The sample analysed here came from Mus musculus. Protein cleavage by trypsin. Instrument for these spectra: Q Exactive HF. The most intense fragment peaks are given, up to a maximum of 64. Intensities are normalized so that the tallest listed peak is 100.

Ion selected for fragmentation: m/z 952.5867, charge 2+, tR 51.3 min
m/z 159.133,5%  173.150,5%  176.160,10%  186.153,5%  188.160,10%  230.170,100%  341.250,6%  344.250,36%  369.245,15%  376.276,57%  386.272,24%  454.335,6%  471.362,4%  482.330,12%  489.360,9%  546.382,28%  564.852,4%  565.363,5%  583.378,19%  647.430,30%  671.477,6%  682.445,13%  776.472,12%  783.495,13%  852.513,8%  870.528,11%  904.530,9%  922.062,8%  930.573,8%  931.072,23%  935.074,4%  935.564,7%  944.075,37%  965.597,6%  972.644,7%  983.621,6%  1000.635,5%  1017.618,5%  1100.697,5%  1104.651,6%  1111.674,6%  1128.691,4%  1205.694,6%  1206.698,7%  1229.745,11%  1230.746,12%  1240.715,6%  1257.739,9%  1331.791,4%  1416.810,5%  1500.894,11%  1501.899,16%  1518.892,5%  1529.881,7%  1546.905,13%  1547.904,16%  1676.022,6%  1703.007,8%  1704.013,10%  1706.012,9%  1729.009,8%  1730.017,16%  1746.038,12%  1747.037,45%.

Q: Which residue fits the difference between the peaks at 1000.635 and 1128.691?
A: The spacing comes out at 128.056. That corresponds to glutamine (Q), residue mass 128.059.

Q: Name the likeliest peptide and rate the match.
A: (tmt)-RLTVTSLQETGLK(tmt), probability 99%

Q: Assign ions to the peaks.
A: 376.276 -> y1 | 489.360 -> y2 | 546.382 -> y3 | 647.430 -> y4 | 776.472 -> y5 | 904.530 -> y6 | 1017.618 -> y7 | 1104.651 -> y8 | 1205.694 -> y9 | 1518.892 -> y12 | 386.272 -> b1 | 1000.635 -> b7 | 1128.691 -> b8 | 564.852 -> b8^2 | 1257.739 -> b9 | 1500.894 -> y12-H2O | 482.330 -> b2-NH3 | 583.378 -> b3-NH3 | 682.445 -> b4-NH3 | 783.495 -> b5-NH3 | 870.528 -> b6-NH3 | 1111.674 -> b8-NH3 | 1240.715 -> b9-NH3 | 471.362 -> a2 | 972.644 -> a7 | 1100.697 -> a8 | 1229.745 -> a9 | 944.075 -> precursor-NH3^2 | 230.170 -> whole tag | 1206.698 -> y9+i | 1230.746 -> a9+i | 1501.899 -> y12-H2O+i